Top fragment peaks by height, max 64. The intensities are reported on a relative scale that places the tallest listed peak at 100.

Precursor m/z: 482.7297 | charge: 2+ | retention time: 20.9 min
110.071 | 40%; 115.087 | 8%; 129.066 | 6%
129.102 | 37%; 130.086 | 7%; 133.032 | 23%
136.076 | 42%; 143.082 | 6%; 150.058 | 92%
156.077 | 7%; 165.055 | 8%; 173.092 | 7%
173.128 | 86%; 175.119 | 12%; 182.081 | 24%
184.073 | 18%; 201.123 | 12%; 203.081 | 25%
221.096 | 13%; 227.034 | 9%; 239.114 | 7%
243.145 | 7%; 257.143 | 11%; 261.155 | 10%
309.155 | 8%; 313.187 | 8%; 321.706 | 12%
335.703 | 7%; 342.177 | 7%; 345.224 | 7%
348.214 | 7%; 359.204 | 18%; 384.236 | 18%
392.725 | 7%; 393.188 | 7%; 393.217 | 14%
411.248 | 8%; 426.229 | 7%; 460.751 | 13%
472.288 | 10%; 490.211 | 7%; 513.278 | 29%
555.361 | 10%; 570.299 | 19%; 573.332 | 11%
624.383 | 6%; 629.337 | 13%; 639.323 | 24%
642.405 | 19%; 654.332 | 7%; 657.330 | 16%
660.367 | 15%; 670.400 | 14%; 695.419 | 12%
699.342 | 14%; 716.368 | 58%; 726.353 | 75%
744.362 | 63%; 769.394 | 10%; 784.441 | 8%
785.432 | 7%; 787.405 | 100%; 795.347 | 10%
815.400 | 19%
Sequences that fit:
- RLNEGSSAM (99%)
Molecular formula: C37H65N13O15S
Monoisotopic mass: 963.4444 Da
Precursor mass error: +0.5 ppm
Explained intensity: 44%
Backbone bonds with an ion: 6 of 8
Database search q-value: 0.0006
Source protein: Septin-9 (SEPTIN9, Q9UHD8)
Measured neutral mass: 963.445 Da
Residues whose order the peaks leave open: R1-N3
Fragment ions:
- y1, 150.058
- y2, 221.096
- b3, 384.236
- b4, 513.278
- b4^2+, 257.143
- b5, 570.299
- b6, 657.330
- b7, 744.362
- b8, 815.400
- b6-18, 639.323
- b7-18, 726.353
- a6, 629.337
- a7, 716.368
- a8, 787.405

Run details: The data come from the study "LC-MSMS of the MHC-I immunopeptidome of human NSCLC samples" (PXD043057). The biological material was derived from Homo sapiens. Conditions of this sample: material: lung tumor tissue; clinical group: non-small cell lung carcinoma; extract: MHC class I immunoprecipitation (W6/32), eluted peptides. Undigested sample; no protease applied. Spectra from orbitrap.